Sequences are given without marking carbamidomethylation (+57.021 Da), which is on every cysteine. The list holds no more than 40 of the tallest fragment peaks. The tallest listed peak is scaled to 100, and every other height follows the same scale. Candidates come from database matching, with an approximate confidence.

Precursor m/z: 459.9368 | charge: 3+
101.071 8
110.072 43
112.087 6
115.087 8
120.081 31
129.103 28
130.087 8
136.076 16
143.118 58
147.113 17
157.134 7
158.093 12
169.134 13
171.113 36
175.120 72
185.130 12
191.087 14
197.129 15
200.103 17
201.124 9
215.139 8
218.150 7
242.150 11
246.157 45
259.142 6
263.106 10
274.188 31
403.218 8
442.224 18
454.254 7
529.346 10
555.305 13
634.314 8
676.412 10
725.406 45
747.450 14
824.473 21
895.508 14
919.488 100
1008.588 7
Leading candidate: GLAQLAVGLTHAAR, high
Modifications: none
Molecular formula: C60H104N20O17
Monoisotopic mass: 1376.7888 Da
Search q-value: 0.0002
Neutral mass: 1376.789 Da
Order not fixed by the main ion series: G1-L2, G8-L9, H11-A12
Assigned peaks: 175.120 y1 | 246.157 y2 | 454.254 y4 | 555.305 y5 | 725.406 y7 | 824.473 y8 | 895.508 y9 | 1008.588 y10 | 171.113 b2 | 242.150 b3 | 158.093 y1-NH3 | 143.118 a2 | 157.134 int. LA-CO | 185.130 int. LA | 197.129 int. LT-H2O | 200.103 int. AQ | 215.139 int. LT | 101.071 imm. Q | 110.072 imm. H | 112.087 imm. R-NH3

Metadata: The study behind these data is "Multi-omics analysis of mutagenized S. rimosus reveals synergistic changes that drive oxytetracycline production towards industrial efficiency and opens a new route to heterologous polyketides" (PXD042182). This one is from Streptomyces rimosus subsp. rimosus. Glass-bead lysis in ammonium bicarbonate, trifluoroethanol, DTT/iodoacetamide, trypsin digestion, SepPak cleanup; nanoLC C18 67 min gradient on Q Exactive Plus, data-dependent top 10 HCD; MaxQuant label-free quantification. Protease used: trypsin. Where isotope peaks gave a fragment's charge, it was converted to its singly charged m/z.